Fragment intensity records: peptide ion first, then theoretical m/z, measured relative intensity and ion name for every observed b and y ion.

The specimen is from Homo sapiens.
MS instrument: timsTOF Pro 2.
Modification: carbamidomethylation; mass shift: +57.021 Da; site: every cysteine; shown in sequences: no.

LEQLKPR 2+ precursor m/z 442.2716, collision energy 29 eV
m/z 272.172, intensità 86 "y2"
m/z 371.193, intensità 40 "b3"
m/z 400.267, intensità 100 "y3"
m/z 513.351, intensità 85 "y4"
m/z 641.409, intensità 37 "y5"
m/z 770.452, intensità 92 "y6"

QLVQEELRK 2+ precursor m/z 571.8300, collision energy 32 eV
m/z 416.298, intensità 67 "y3"
m/z 545.341, intensità 100 "y4"
m/z 674.383, intensità 91 "y5"
m/z 802.442, intensità 57 "y6"
m/z 901.510, intensità 50 "y7"
m/z 996.547, intensità 83 "b8"

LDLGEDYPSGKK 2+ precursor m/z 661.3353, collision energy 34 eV
m/z 275.208, intensità 88 "y2"
m/z 516.314, intensità 100 "y5"
m/z 679.377, intensità 55 "y6"
m/z 794.404, intensità 85 "y7"
m/z 923.447, intensità 52 "y8"
m/z 980.468, intensità 62 "y9"
m/z 1093.552, intensità 23 "y10"
m/z 1175.558, intensità 35 "b11"

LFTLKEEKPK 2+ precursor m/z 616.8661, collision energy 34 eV
m/z 244.166, intensità 100 "y2"
m/z 362.207, intensità 46 "b3"
m/z 372.261, intensità 50 "y3"
m/z 603.386, intensità 16 "b5"
m/z 630.346, intensità 59 "y5"
m/z 732.429, intensità 33 "b6"
m/z 758.441, intensità 60 "y6"
m/z 861.472, intensità 42 "b7"
m/z 871.525, intensità 32 "y7"
m/z 972.572, intensità 52 "y8"
m/z 1119.641, intensità 5 "y9"

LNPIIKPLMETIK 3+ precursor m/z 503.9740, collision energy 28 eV
m/z 438.271, intensità 100 "b4"
m/z 490.287, intensità 64 "y4"
m/z 593.367, intensità 100 "y10(2+)"
m/z 621.328, intensità 88 "y5"
m/z 641.894, intensità 94 "y11(2+)"
m/z 698.915, intensità 72 "y12(2+)"
m/z 734.412, intensità 68 "y6"
m/z 831.464, intensità 83 "y7"
m/z 959.559, intensità 97 "y8"
m/z 1072.643, intensità 75 "y9"

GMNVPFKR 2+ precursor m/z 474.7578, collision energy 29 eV
m/z 303.112, intensità 54 "b3"
m/z 450.282, intensità 51 "y3"
m/z 547.335, intensità 100 "y4"
m/z 646.404, intensità 39 "y5"
m/z 760.446, intensità 67 "y6"